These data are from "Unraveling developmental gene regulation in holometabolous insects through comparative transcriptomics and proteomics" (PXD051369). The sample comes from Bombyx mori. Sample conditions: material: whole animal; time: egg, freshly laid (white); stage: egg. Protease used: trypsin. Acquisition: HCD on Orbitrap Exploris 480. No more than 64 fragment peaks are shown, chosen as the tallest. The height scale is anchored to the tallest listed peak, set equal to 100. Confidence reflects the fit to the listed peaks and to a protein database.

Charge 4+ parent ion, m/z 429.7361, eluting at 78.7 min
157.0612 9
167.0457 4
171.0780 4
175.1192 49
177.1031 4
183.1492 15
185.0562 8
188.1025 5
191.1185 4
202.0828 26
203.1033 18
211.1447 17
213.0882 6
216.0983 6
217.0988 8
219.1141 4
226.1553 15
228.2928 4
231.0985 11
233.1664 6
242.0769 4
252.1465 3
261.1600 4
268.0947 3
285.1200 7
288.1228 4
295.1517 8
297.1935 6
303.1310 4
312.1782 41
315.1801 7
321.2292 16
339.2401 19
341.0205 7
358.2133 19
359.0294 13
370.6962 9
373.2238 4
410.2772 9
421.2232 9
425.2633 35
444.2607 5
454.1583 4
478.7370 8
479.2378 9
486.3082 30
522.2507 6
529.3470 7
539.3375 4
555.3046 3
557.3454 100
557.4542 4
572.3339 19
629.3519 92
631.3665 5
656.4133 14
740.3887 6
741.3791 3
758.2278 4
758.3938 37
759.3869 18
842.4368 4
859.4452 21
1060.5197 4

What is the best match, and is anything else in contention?
KPLFAVSNTEGFLHR
Match confidence: secure, 99%

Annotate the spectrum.
175.1192  y1+
183.1492  internal PL-CO
188.1025  internal NT-CO
191.1185  internal FA-CO
202.0828  internal SN
203.1033  internal TE-CO
211.1447  internal PL
213.0882  internal TE-H2O
216.0983  internal NT
219.1141  internal FA
226.1553  b2+
231.0985  internal TE
233.1664  internal LF-CO
261.1600  internal LF
285.1200  internal SNT-H2O
295.1517  y2-NH3+
303.1310  internal SNT
312.1782  y2+
315.1801  y5++
321.2292  b3-H2O+
339.2401  b3+
358.2133  internal PLF
370.6962  y6-H2O++
421.2232  y7-H2O++
425.2633  y3+
478.7370  y8-NH3++
486.3082  b4+
522.2507  y9-NH3++
529.3470  a5+
539.3375  b5-H2O+
555.3046  y4-NH3+
557.3454  b5+
572.3339  y4+
629.3519  y5+
656.4133  b6+
740.3887  y6-H2O+
758.3938  y6+
859.4452  y7+
1060.5197  y9+

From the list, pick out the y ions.
y1, y2, y3, y4, y5, y6, y7 and y9.

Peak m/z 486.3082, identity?
What appears at m/z 486.3082 is b4+, namely the first 4 residues (KPLF), charge 1+.

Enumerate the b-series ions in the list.
b2, b3, b4, b5 and b6.

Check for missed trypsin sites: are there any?
It has none.